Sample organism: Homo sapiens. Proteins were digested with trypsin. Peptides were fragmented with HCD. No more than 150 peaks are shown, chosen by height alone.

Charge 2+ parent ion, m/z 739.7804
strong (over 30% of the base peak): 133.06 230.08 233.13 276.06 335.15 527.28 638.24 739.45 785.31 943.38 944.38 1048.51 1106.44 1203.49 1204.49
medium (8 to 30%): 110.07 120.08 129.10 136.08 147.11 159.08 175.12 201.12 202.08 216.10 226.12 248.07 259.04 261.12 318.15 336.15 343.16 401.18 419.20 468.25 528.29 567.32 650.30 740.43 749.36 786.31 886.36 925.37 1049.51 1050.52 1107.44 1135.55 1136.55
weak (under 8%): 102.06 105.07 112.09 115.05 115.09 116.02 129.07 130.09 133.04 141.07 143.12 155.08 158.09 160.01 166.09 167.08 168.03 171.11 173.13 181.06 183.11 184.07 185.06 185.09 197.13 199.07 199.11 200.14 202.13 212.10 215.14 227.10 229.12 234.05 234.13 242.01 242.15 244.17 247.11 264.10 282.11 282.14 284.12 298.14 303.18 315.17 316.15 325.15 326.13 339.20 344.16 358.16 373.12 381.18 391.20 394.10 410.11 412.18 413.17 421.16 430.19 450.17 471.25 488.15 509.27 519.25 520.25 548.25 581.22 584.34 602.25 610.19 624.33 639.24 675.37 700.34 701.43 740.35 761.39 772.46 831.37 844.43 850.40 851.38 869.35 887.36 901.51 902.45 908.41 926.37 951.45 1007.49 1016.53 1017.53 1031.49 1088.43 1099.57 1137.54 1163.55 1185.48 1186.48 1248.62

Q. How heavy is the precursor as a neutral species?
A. Result 1477.546 Da; calc: (m/z − 1.00728) × 2.

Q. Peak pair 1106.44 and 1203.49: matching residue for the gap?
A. The gap is 97.05, which matches proline (P), residue mass 97.05.

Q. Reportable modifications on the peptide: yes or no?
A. Yes, as follows: carbamidomethylation on C2 and carbamidomethylation on C11.

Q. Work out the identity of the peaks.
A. 112.09 immonium R-NH3, 120.08 immonium F, 133.04 immonium C(cam), 136.08 immonium Y, 141.07 internal-GT-H2O, 158.09 y1-NH3, 159.08 internal-GT, 175.12 y1, 233.13 internal-PY-CO, 248.07 a2, 261.12 internal-PY, 276.06 b2, 335.15 y2, 336.15 y2 M+1, 373.12 b3, 419.20 internal-PYGT, 421.16 internal-C(+57.02)PY, 450.17 y3, 581.22 y4, 602.25 y10^2, 638.24 y5, 639.24 y5 M+1, 785.31 y6, 786.31 y6 M+1, 886.36 y7, 887.36 y7 M+1, 925.37 y8-H2O, 943.38 y8, 944.38 y8 M+1, 1088.43 y9-H2O, 1106.44 y9, 1107.44 y9 M+1, 1185.48 y10-H2O, 1186.48 y10-H2O M+1, 1203.49 y10, 1204.49 y10 M+1

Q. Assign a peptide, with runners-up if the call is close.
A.
* DC(+57.02)PYGTFGMDC(+57.02)R: 0.99

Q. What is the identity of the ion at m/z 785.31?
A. The signal at m/z 785.31 corresponds to y6, namely the last 6 residues (FGMDCR), charge 1+.

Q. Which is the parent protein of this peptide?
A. Endothelial cell-specific molecule 1 (ESM1, Q9NQ30), residues 101 to 112.

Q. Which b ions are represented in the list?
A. b2 and b3.

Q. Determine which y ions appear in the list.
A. y1, y2, y3, y4, y5, y6, y7, y8, y9 and y10.